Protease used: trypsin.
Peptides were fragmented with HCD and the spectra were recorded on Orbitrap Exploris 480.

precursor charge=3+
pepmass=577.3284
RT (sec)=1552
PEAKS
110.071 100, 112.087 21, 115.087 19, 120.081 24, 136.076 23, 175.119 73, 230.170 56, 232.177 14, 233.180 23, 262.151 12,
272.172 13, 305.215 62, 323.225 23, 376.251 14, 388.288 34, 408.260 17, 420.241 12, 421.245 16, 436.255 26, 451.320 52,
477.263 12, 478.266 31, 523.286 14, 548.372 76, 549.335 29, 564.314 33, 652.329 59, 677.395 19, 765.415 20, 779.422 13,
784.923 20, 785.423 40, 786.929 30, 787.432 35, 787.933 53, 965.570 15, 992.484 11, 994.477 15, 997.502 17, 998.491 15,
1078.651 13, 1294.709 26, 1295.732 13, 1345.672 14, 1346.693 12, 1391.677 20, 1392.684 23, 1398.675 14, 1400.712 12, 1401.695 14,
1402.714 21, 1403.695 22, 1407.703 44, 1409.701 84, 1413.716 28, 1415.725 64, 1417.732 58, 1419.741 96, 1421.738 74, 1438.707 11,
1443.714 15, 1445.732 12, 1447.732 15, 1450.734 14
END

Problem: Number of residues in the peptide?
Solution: 10 residues in total.

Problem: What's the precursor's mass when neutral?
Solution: Applying (m/z − 1.00728) × 3 yields 1728.963 Da.

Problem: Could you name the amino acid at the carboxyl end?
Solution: Residue: lysine (K).

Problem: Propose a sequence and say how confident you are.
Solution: [TMTpro]-MSELSSSRPK[TMTpro]
Probability correct: 99%

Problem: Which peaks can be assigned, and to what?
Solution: 112.087 -> imm(R-NH3), 305.215 -> tag ion, 408.260 -> a1, 436.255 -> b1, 451.320 -> y1, 523.286 -> b2, 548.372 -> y2, 652.329 -> b3, 765.415 -> b4, 965.570 -> y6, 1078.651 -> y7

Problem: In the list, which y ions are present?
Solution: y1, y2, y6 and y7.

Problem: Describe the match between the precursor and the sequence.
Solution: Theoretical m/z = 577.3303, thus error = -3.2 ppm.

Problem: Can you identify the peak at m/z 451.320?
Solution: What appears at m/z 451.320 is y1, namely the last residue (K), charge 1+.

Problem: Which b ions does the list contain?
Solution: b1, b2, b3 and b4.